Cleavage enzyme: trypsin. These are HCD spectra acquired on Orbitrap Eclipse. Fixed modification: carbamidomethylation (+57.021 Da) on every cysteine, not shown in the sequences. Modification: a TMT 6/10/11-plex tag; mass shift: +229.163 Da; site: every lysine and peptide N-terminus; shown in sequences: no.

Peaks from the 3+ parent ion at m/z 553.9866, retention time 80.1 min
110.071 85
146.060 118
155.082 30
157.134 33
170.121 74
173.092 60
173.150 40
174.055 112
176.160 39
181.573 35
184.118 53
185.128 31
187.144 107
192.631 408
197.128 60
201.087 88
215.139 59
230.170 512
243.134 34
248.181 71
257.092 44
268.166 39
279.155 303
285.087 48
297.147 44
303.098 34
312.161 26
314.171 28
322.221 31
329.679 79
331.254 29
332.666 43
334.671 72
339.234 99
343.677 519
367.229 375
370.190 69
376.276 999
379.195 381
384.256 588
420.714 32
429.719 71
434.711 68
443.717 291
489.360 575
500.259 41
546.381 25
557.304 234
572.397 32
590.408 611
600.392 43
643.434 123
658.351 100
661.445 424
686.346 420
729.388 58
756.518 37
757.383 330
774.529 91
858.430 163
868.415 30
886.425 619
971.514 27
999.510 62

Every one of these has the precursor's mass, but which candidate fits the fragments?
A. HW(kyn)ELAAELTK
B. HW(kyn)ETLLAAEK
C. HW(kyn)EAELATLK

C; HW(kyn)EAELATLK.

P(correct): 90%
Peaks accounted for: y1 (376.276), b5 (886.425), y3 (590.408), y2 (489.360), b3++ (343.677), cleaved tag (230.170), y4 (661.445), b3 (686.346), b4++ (379.195), b1 (367.229), b4 (757.383), b2++ (279.155), b5++ (443.717), b2 (557.304), a5 (858.430), y4-H2O (643.434), int. TL-CO (187.144), a3 (658.351), a1 (339.234), y5 (774.529), int. EA (201.087), imm(H) (110.071), b3-H2O++ (334.671), b4-H2O++ (370.190), b5-H2O++ (434.711), b6 (999.510), int. TL-H2O (197.128), int. AT (173.092), int. TL (215.139), a4 (729.388), b1++ (184.118), b6++ (500.259), y5-H2O (756.518), int. EL (243.134), int. LA-CO (157.134), y3-H2O (572.397), int. LA (185.128), y4-H2O++ (322.221), int. AT-H2O (155.082), b5-H2O (868.415), int. AEL (314.171), a6 (971.514)